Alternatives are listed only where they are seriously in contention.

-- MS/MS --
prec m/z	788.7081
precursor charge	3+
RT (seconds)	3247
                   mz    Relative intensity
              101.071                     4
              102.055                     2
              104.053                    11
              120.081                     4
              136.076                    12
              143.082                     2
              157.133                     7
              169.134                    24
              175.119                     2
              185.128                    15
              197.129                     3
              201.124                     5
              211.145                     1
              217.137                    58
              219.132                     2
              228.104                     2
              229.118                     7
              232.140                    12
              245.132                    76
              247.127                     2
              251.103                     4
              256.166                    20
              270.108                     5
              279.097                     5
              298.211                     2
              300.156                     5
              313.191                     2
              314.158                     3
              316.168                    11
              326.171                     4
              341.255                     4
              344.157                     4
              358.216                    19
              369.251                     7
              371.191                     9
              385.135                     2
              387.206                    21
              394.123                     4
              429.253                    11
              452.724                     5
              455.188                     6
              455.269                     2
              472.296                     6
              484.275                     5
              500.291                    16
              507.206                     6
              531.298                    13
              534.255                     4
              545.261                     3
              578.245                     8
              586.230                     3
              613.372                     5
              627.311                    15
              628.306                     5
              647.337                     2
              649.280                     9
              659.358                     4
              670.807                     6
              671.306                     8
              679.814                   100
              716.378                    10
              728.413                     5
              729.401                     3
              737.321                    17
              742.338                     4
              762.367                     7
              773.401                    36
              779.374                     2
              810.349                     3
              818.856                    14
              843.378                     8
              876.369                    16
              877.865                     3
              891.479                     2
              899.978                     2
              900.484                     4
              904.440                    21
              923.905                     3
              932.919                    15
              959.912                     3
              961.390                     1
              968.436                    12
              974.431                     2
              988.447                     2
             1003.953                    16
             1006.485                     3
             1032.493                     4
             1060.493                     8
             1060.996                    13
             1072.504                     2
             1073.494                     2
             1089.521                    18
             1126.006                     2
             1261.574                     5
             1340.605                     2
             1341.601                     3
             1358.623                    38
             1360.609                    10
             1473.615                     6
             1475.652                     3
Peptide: IMIAALDYDPGDGQMGGQ[Deamidated]GKGRL, probability 60%; else IMIAALDYDPGDGQ[Deamidated]MGGQGKGRL, probability 30%
Positional isomers that this scan does not fully resolve.
Peak labels (best match): 101.071 [immonium Q]; 104.053 [immonium M]; 136.076 [immonium Y]; 217.137 [a2]; 245.132 [b2]; 256.166 [int IAA]; 270.108 [int DPG]; 316.168 [int MIA]; 358.216 [b3]; 371.191 [int AALD]; 385.135 [int DPGD]; 387.206 [y8++]; 394.123 [int DYD]; 429.253 [b4]; 455.188 [int PGDGQ]; 500.291 [b5]; 507.206 [int LDYD]; 613.372 [b6]; 670.807 [y14-H2O++]; 671.306 [y14-NH3++]; 679.814 [y14++]; 728.413 [b7]; 737.321 [y15++]; 810.349 [y16-NH3++]; 818.856 [y16++]; 876.369 [y17++]; 891.479 [b8]; 923.905 [y18-H2O++]; 932.919 [y18++]; 959.912 [y19-NH3++]; 968.436 [y19++]; 1003.953 [y20++]; 1006.485 [b9]; 1060.493 [y21++]; 1060.996 [y21++ M+1]; 1072.504 [y11-NH3]; 1089.521 [y11]; 1126.006 [y22++]; 1261.574 [y13]; 1340.605 [y14-H2O]; 1341.601 [y14-NH3]; 1358.623 [y14]

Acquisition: Sample origin: Homo sapiens. Frag. method: HCD.